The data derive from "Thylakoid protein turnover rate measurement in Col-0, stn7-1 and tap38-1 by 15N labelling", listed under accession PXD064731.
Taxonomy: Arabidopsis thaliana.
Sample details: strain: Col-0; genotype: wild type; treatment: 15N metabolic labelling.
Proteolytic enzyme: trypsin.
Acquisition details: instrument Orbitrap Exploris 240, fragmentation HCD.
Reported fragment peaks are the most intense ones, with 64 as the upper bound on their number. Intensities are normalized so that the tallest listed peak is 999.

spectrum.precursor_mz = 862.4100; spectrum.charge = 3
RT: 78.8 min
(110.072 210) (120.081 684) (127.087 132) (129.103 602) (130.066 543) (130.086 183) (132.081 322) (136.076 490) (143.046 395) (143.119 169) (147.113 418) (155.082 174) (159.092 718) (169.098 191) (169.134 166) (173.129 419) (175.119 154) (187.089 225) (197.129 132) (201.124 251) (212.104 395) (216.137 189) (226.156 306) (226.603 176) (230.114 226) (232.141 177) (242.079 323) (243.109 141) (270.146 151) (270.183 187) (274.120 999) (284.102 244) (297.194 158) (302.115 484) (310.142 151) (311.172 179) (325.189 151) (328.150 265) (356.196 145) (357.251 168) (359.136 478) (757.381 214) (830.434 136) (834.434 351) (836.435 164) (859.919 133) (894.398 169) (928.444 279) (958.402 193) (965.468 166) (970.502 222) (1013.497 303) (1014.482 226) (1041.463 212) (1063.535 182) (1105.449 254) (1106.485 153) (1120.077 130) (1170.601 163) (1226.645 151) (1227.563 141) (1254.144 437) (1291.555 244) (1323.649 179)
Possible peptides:
- VNPKPDVGYPGGLWFDFM[+15.9949]MWGR	weak
- VNPKPDVGYPGGLWFDFMM[+15.9949]WGR	very weak
Annotation (first sequence):
159.09  imm W
120.08  imm F
136.08  imm Y
970.50  b9
1041.46  y8-CH4SO
958.40  y7
311.17  b3
232.14  y2
894.40  y7-CH4SO
175.12  y1